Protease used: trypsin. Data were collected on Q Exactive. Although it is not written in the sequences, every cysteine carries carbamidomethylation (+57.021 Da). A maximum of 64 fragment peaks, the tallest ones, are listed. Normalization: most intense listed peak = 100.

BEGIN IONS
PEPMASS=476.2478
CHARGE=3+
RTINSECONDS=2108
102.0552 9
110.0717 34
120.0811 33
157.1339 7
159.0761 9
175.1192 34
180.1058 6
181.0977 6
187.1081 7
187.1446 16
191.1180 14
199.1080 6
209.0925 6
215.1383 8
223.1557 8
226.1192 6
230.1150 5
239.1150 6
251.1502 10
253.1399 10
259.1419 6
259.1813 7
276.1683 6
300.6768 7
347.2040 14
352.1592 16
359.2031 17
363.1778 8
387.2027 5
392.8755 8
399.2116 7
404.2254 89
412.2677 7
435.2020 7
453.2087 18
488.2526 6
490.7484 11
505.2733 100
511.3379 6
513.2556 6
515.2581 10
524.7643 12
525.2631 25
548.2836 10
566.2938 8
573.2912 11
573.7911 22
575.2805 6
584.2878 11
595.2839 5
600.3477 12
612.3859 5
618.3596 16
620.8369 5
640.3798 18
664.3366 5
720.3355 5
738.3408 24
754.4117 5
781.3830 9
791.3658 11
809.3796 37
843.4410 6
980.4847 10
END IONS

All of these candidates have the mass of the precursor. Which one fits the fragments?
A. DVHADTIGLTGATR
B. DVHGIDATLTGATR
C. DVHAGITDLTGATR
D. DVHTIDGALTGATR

Answer: D
Ion matches (b and y): 9 for A, 9 for B, 9 for C and 12 for D.

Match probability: 99%
Peaks accounted for:
110.0717: imm(H)
159.0761: TG internal
175.1192: y1
187.1081: a2
187.1446: TI-CO internal
215.1383: TI internal
230.1150: TGA internal
239.1150: HT internal
253.1399: y5++
259.1419: y2-NH3
276.1683: y2
300.6768: y6-H2O++
347.2040: y3
352.1592: b3
387.2027: y4-NH3
404.2254: y4
435.2020: b4-H2O
453.2087: b4
505.2733: y5
548.2836: b5-H2O
566.2938: b5
600.3477: y6-H2O
618.3596: y6
720.3355: b7-H2O
738.3408: b7
781.3830: a8
791.3658: b8-H2O
809.3796: b8